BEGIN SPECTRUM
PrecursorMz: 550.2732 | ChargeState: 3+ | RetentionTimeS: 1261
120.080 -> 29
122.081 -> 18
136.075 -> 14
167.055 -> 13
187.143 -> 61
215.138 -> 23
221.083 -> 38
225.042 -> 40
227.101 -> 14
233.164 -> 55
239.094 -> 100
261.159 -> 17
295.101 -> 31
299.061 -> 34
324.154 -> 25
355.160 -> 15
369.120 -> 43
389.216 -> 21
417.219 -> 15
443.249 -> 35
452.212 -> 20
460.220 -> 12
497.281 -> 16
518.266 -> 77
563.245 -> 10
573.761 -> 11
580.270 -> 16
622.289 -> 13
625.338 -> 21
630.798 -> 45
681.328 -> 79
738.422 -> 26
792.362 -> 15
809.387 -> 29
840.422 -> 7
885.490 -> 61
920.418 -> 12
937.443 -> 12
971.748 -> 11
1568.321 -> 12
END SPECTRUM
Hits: {"FIQPPEQQYTNQR": 0.99}
Elemental formula: C73H109N21O23
Calculated mass: 1647.8005 Da
Precursor mass error: -1.7 ppm
Matched intensity: 48%
Cleavages seen: 7 of 12
Taxon: Spironucleus salmonicida
Neutral mass: 1647.798 Da
Stretches of unproven order: F1-I2, P4-E6, N11-R13
Matched peaks: 120.080 [immonium F], 136.075 [immonium Y], 227.101 [int. PE], 233.164 [a2], 261.159 [b2], 324.154 [int. PPE], 355.160 [int. PEQ], 389.216 [b3], 417.219 [y3], 452.212 [int. QPPE], 460.220 [y7-H2O 2+], 518.266 [y4], 573.761 [y9-NH3 2+], 580.270 [int. PPEQQ], 622.289 [y10-NH3 2+], 630.798 [y10 2+], 681.328 [y5], 792.362 [y6-NH3], 809.387 [y6], 840.422 [b7], 920.418 [y7-NH3], 937.443 [y7]
Probably co-isolated: TLFIQHGGVK, charge 2, m/z 550.32; its peaks: 215.138 [b2], 497.281 [y5], 625.338 [y6], 738.422 [y7], 885.490 [y8]

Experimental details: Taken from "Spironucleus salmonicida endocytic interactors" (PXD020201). organism=Spironucleus salmonicida. Experimental condition: extract: native anti-HA co-immunoprecipitation eluate. Peptides were produced with trypsin as the protease. The measurements were made on Orbitrap Fusion Lumos.